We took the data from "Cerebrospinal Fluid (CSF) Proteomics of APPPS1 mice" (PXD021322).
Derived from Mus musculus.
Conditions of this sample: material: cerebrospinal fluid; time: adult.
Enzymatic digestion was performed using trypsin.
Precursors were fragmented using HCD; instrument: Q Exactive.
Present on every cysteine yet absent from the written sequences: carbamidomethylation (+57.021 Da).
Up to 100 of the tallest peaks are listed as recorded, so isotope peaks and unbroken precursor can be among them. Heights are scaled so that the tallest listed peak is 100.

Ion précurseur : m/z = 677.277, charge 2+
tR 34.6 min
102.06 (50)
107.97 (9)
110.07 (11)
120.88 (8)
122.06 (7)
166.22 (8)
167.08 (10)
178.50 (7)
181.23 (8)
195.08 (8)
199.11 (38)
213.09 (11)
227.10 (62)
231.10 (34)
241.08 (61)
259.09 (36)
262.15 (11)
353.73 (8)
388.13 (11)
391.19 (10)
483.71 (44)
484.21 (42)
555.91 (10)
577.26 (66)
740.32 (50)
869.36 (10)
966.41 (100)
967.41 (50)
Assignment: EEEPEYGEESR (0.99)
Elemental formula: C55H80N14O26
Theoretical neutral mass: 1352.5368 Da
Intensity explained: 87%
Backbone bonds with an ion: 7 of 10
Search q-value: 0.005
Protein's organism: Mus musculus
Measured neutral mass: 1352.539 Da
Specificity: one end was not made by the enzyme
Labelled peaks: 262.15 y2 +SR; 391.19 y3 +E; 577.26 y5 +GE; 740.32 y6 +Y; 869.36 y7 +E; 966.41 y8 +P; 483.71 y8(2+); 259.09 b2 +EE; 388.13 b3 +E; 241.08 b2-18; 102.06 a1; 231.10 a2; 199.11 internal EP-28; 227.10 internal EP; 484.21 y8(2+) M+1; 967.41 y8 M+1